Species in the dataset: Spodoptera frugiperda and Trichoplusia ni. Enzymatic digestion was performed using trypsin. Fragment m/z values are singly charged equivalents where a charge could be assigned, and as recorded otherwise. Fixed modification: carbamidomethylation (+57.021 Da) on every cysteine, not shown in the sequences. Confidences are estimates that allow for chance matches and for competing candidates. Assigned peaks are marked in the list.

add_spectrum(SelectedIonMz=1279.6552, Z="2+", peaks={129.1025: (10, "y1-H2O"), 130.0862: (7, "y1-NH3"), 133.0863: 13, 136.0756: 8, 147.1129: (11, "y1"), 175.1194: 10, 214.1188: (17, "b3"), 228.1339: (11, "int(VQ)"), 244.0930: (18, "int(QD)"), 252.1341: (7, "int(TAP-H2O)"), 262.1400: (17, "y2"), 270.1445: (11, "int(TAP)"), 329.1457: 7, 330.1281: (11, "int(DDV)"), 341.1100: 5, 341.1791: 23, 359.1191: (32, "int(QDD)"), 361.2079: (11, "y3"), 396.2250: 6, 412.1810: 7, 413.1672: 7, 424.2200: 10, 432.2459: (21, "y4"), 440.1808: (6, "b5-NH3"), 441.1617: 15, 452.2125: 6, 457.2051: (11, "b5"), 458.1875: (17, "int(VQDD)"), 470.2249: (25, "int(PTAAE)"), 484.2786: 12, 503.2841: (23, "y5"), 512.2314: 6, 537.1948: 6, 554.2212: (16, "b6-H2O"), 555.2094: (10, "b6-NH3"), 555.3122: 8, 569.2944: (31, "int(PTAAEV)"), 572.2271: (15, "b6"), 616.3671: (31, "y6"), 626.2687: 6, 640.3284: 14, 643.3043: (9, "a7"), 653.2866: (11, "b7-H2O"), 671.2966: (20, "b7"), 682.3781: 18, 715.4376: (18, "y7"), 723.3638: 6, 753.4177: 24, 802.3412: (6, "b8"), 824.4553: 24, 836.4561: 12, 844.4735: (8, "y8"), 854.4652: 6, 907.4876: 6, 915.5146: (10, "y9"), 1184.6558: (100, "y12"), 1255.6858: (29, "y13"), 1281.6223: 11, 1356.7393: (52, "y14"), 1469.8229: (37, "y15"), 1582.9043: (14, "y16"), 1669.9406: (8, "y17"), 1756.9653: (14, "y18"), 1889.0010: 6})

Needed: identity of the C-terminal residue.
Lysine, i.e. K.

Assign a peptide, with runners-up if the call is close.
GGVQDDVMSSIITAPTAAEVLAAVDK
Chance of being right: 0.98
Other contenders: nothing close

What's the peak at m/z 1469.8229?
The ion y15 gives the peak at m/z 1469.8229; it corresponds to the last 15 residues (ITAPTAAEVLAAVDK), charge 1+.

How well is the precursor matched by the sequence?
The m/z should be 1279.6545 in theory, so the error is +0.5 ppm.

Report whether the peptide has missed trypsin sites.
No, none.